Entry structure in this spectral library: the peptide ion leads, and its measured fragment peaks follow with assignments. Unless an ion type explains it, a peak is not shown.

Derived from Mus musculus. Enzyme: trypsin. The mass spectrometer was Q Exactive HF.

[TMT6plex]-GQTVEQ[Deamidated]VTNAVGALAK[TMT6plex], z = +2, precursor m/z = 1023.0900
[230.171, 1000] = intact tag
[259.093, 36] = int EQ[Deamidated]
[259.197, 32] = a1
[287.136, 35] = int TNA
[287.192, 131] = b1
[376.276, 602] = y1
[387.256, 118] = a2
[415.251, 220] = b2
[447.314, 302] = y2
[488.304, 106] = a3
[498.288, 45] = b3-H2O
[516.299, 286] = b3
[560.398, 177] = y3
[587.373, 118] = a4
[597.358, 36] = b4-H2O
[615.368, 242] = b4
[631.437, 90] = y4
[688.457, 302] = y5
[716.416, 75] = a5
[744.411, 341] = b5
[787.526, 114] = y6
[845.459, 112] = a6
[858.564, 78] = y7
[873.454, 469] = b6
[944.529, 53] = a7
[972.518, 202] = b7
[972.612, 38] = y8
[1014.580, 39] = precursor-NH3 2+
[1055.553, 38] = b8-H2O
[1073.568, 55] = b8
[1169.603, 36] = b9-H2O
[1172.721, 40] = y10
[1187.613, 138] = b9
[1258.652, 123] = b10
[1357.717, 53] = b11
[1414.743, 41] = b12
Estimated confidence: almost certain

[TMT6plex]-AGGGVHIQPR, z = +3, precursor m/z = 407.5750
[110.072, 1000] = imm(H)
[112.087, 71] = imm(R-NH3)
[158.093, 114] = y1-NH3
[175.119, 395] = y1
[223.156, 74] = int HI-CO
[230.171, 266] = intact tag
[242.150, 34] = int IQ
[251.151, 41] = int HI
[255.145, 178] = y2-NH3
[272.172, 153] = y2
[273.213, 58] = a1
[301.208, 111] = b1
[325.690, 52] = y5 2+
[354.703, 43] = b6 2+
[358.230, 60] = b2
[382.220, 42] = y3-H2O
[383.204, 44] = y3-NH3
[387.255, 23] = a3
[400.231, 108] = y3
[415.251, 146] = b3
[444.278, 140] = a4
[472.273, 499] = b4
[513.315, 314] = y4
[543.346, 361] = a5
[571.342, 243] = b5
[650.375, 87] = y5
[708.402, 18] = b6
Estimated confidence: almost certain

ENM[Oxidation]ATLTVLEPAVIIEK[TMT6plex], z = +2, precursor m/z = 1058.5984
[230.171, 1000] = intact tag
[244.093, 110] = b2
[268.166, 341] = int PAV
[373.118, 409] = b3-H2O
[376.276, 715] = y1
[381.250, 103] = int PAVI
[391.128, 127] = b3
[444.156, 56] = b4-H2O
[505.320, 333] = y2
[545.205, 106] = b5-H2O
[618.404, 314] = y3
[731.488, 220] = y4
[830.554, 78] = y5
[998.647, 419] = y7
[1127.690, 87] = y8
[1240.777, 85] = y9
Estimated confidence: almost certain